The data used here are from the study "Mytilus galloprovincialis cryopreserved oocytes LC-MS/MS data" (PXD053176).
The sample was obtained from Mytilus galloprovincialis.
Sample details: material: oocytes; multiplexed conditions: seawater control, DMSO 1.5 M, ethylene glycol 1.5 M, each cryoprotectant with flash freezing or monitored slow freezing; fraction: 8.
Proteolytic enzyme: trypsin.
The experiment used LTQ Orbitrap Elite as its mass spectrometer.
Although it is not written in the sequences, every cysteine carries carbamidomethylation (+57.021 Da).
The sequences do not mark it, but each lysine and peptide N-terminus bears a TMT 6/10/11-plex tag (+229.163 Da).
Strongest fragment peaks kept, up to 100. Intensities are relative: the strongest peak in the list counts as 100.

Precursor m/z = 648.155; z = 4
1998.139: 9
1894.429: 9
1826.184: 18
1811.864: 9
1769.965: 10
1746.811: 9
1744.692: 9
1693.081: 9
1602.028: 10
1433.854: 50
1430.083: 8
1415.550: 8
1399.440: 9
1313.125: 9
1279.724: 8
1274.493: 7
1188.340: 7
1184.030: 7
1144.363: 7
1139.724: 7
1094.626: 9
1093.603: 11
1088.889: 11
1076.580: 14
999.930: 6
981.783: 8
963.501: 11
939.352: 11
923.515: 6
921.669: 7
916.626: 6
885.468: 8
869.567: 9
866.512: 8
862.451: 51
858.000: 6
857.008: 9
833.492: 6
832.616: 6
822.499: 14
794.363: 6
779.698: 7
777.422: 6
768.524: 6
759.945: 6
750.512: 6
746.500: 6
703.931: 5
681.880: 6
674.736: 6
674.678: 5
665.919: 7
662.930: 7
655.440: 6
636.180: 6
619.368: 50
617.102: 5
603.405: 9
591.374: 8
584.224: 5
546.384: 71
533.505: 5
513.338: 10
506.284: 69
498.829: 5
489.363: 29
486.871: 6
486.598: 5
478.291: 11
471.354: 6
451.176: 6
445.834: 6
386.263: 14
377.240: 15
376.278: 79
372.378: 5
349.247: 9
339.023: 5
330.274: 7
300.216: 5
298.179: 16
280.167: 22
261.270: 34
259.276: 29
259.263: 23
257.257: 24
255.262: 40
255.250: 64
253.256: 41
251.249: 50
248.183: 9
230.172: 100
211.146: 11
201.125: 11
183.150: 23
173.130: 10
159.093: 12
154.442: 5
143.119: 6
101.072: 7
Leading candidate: FEIQDTLKPISIVTGLK
Confidence: 0.99
Modified residues: only the fixed ones | Calculated mass: 2588.5762 Da | Share of listed intensity explained: 44% | Bond coverage: 12 of 16 | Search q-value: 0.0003 | Source protein: Uncharacterized protein (MGAL_10B007857, A0A8B6DKJ4) | Location: 277-293 | Organism: Mytilus galloprovincialis | Precursor neutral mass: 2588.591 Da | Order not shown by the fragments: Q4-D5, P9-I10, S11-I12, V13-T14
Identified fragments: imm. Q = 101.072; tag ion = 230.172; int(PIS-H2O) = 280.167; int(PIS) = 298.179; a1+ = 349.247; y1+ = 376.278; b1+ = 377.240; y2-H2O+ = 471.354; a2+ = 478.291; y2+ = 489.363; b2+ = 506.284; y3+ = 546.384; a3+ = 591.374; b3+ = 619.368; int(KPIS) = 655.440; y5+ = 746.500; b10++ = 822.499; b11-H2O++ = 857.008; b5+ = 862.451; b6+ = 963.501; b7+ = 1076.580; y9-NH3+ = 1139.724; b8+ = 1433.854